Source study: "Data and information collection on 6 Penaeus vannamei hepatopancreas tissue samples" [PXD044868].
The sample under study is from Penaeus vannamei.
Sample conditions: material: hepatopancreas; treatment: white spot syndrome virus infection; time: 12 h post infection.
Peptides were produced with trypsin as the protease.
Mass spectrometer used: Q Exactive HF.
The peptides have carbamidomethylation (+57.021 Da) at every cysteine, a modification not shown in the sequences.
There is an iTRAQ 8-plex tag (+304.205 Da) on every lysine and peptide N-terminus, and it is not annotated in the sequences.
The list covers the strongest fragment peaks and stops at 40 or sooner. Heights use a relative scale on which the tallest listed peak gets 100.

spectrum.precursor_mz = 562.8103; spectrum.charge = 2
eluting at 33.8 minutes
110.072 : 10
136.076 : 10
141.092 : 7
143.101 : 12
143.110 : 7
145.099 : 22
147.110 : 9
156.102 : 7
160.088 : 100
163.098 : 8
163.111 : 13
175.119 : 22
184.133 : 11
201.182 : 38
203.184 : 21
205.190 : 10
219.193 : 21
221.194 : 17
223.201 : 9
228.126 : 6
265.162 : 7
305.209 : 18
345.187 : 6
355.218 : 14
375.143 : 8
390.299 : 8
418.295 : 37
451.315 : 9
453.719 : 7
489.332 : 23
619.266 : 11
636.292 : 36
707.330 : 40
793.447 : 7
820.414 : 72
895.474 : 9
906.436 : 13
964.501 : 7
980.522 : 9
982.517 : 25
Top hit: LAPFCGR - 90%
Mods: only the fixed ones
Formula: C43[13C]7H81N14[15N]O12S
Calculated mass: 1123.6115 Da
Explained intensity: 26%
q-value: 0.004
Protein's organism: Penaeus vannamei
Measured neutral mass: 1123.606 Da
Cleavage: one end was not made by the enzyme
Order not shown by the fragments: P3-G6
Ions assigned:
* 175.119 = y_1
* 375.143 = y_3-NH3
* 390.299 = a_1
* 418.295 = b_1
* 489.332 = b_2
* 619.266 = y_5-NH3
* 636.292 = y_5
* 707.330 = y_6